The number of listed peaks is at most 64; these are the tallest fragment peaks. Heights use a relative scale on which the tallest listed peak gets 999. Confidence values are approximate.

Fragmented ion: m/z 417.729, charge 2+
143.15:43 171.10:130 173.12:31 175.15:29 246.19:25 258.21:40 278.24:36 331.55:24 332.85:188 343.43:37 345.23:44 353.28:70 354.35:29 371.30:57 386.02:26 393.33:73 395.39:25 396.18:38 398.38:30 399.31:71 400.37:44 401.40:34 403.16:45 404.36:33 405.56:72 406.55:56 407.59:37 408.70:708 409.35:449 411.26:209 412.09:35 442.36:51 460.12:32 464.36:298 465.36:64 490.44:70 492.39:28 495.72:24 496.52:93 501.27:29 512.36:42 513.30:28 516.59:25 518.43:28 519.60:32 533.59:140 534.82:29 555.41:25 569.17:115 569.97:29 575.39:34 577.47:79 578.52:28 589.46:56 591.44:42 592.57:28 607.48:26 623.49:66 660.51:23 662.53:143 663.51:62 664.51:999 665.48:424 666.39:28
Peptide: AVSLAM[+15.9949]AR
Reliability: 0.99
PTMs: oxidation on M6
Intensity explained: 55%
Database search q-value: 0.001
Measured neutral mass: 833.443 Da
What each peak is: 175.15 y1, 246.19 y2, 393.33 y3, 464.36 y4, 577.47 y5, 664.51 y6, 332.85 y6++, 171.10 b2, 258.21 b3, 371.30 b4, 442.36 b5, 589.46 b6, 660.51 b7, 408.70 precursor-H2O++, 465.36 y4 M+1, 578.52 y5 M+1, 665.48 y6 M+1

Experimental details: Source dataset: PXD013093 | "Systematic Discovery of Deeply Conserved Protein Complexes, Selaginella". Species of origin: Selaginella moellendorffii. Experimental condition: run type: fraction series; material: green tissue; extract: native protein extract, size exclusion chromatography; fraction: SEC fraction 12. The digestion used trypsin. Analysis was carried out on Orbitrap Fusion Lumos. Fragment masses are of low resolution, good to about 0.5 m/z.